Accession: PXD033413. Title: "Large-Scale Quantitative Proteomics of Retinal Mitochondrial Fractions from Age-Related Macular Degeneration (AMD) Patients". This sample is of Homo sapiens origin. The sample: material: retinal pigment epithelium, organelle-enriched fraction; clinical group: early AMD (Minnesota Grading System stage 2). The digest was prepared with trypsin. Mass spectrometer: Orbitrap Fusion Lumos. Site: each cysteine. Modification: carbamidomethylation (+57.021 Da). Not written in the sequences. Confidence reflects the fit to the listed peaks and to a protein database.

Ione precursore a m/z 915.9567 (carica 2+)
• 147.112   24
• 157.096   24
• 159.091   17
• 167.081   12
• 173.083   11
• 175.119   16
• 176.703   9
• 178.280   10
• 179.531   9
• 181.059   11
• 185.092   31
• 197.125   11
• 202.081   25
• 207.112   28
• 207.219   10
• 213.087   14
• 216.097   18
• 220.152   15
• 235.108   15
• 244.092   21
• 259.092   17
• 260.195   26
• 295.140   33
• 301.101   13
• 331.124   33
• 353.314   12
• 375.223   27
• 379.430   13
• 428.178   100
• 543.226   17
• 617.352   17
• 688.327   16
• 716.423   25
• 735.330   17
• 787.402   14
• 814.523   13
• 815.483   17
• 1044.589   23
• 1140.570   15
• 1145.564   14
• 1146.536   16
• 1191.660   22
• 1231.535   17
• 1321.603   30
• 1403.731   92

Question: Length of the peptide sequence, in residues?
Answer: The peptide is 16 residues long.

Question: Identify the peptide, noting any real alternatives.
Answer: PSQDPDFTQVVELDLK
Est. probability: 0.99

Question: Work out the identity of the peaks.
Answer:
147.112 y1+
157.096 a2+
167.081 b2-H2O+
185.092 b2+
213.087 int. DP
216.097 int. SQ
244.092 int. QD
260.195 y2+
295.140 b3-H2O+
331.124 int. SQD
375.223 y3+
428.178 b4+
617.352 y5+
688.327 int. PDFTQV
716.423 y6+
815.483 y7+
1044.589 y9+
1191.660 y10+
1403.731 y12+

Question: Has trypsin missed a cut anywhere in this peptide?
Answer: It has none.

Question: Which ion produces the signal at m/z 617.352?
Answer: m/z: 617.352 | Ion: y5+ | Description: the last 5 residues (ELDLK), charge 1+

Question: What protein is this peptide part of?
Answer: Cytoplasmic aconitate hydratase (ACO1, P21399), residues 349 to 364.

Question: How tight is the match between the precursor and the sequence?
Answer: m/z calculated: 915.9596. Resulting error: -3.2 ppm.